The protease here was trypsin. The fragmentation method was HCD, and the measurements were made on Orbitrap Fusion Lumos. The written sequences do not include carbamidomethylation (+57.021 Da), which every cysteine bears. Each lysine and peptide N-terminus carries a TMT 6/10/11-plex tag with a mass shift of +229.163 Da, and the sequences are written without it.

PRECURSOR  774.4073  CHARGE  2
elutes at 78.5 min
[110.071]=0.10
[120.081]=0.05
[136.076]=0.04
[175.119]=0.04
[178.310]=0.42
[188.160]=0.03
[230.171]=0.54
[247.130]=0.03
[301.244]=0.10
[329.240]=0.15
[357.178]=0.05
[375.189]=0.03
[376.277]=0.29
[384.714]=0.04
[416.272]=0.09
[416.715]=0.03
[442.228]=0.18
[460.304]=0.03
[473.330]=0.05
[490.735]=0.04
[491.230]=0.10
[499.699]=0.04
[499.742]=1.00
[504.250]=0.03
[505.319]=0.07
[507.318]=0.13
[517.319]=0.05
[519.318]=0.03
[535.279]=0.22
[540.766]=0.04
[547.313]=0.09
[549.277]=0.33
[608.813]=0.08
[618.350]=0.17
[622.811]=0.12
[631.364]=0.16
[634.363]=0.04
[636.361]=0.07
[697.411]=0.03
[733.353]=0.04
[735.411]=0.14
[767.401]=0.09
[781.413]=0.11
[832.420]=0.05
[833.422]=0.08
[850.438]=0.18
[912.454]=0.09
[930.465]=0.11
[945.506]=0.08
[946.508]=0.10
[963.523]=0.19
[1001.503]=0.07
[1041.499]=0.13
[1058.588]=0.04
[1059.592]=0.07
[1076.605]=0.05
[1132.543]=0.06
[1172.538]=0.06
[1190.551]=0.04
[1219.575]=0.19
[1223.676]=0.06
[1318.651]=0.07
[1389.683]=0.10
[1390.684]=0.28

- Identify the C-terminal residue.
  Lysine (K).

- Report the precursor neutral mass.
  Multiplying (m/z − 1.00728) by 2 gives a neutral mass of 1546.800 Da.

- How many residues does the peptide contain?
  9 residues long.

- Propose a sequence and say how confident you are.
  VSMAYMEMK
Assignment confidence: secure, 99%
Close rivals: n/a

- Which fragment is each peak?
  y_1 376.277, y_2 507.318, y_3 636.361, y_4 767.401, y_5 930.465, y_6 1001.503, y_7 1132.543, y_8 1219.575, b_1 329.240, b_2 416.272, b_3 547.313, b_4 618.350, b_5 781.413, b_6 912.454, b_7 1041.499, b_8 1172.538, a_1 301.244, a_3 519.318, Y immonium 136.076, whole tag 230.171
Likely also present: SSLNHDDVFILDTEEK [z=3] - y_2 505.319, b_3 517.319, b_4 631.364, y_3 634.363, y_4 735.411, y_5 850.438, y_6 963.523, y_7 1076.605, y_8 1223.676